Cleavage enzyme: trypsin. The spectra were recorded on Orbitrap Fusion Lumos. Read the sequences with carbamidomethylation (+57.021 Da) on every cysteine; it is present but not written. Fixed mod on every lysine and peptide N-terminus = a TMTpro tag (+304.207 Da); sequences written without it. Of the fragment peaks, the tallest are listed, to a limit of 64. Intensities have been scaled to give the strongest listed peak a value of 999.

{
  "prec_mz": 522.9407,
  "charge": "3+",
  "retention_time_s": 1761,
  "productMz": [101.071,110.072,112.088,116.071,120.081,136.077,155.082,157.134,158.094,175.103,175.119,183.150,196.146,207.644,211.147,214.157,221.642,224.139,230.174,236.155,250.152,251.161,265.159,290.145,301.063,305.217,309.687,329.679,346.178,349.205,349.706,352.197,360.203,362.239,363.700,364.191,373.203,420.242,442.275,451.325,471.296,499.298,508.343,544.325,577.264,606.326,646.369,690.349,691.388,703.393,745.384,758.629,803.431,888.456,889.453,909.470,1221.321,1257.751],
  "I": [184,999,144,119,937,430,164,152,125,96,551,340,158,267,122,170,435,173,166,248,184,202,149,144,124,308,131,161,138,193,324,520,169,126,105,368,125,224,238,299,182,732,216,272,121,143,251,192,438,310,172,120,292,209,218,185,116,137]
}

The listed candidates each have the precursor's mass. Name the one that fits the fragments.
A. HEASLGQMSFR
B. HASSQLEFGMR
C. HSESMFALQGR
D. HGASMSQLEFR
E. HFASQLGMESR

Result: C, HSESMFALQGR.

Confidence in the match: 99%
Assigned peaks:
immonium Q	101.07
immonium H	110.07
immonium R-NH3	112.09
immonium F	120.08
y1-NH3	158.09
y1	175.12
b1++	221.64
b2++	265.16
intact tag	305.22
b3++	329.68
y3	360.20
b4-H2O++	364.19
b4++	373.20
b1	442.28
y5	544.33
y6	691.39
b4	745.38
y8	909.47